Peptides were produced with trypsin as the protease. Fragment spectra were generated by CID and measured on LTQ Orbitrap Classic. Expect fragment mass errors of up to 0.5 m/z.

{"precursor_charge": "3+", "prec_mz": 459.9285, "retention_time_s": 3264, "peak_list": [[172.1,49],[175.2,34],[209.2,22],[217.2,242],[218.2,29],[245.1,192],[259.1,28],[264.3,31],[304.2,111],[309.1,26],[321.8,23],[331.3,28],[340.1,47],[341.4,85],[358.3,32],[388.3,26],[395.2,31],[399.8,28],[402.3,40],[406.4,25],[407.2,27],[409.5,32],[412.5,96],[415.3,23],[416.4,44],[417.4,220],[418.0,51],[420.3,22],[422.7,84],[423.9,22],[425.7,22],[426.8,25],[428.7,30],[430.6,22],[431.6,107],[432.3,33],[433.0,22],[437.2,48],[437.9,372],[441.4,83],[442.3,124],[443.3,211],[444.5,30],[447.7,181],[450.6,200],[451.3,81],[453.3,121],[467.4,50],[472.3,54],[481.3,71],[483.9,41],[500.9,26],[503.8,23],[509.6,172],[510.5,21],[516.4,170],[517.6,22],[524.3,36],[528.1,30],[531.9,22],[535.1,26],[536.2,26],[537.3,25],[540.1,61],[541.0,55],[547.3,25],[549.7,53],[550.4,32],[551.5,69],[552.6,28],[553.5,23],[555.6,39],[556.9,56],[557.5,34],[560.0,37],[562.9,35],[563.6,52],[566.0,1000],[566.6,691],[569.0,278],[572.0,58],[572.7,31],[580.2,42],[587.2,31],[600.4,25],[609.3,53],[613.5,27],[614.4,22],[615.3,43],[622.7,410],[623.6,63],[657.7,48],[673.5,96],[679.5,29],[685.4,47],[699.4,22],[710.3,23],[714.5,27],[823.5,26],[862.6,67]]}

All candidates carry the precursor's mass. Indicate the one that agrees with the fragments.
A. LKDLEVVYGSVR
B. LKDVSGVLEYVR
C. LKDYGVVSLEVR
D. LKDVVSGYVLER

D
b and y ions that find a matching peak: 6 for A, 11 for B, 8 for C and 17 for D.

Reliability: 99%
Peaks accounted for: y1 at 175.2, y2 at 304.2, y3 at 417.4, y4 at 516.4, y5 at 679.5, y7 at 823.5, y7++ at 412.5, y10++ at 569.0, b7 at 699.4, b8 at 862.6, b7-H2O++ at 341.4, b8-H2O++ or y11+++ at 422.7, y4 iso1 at 517.6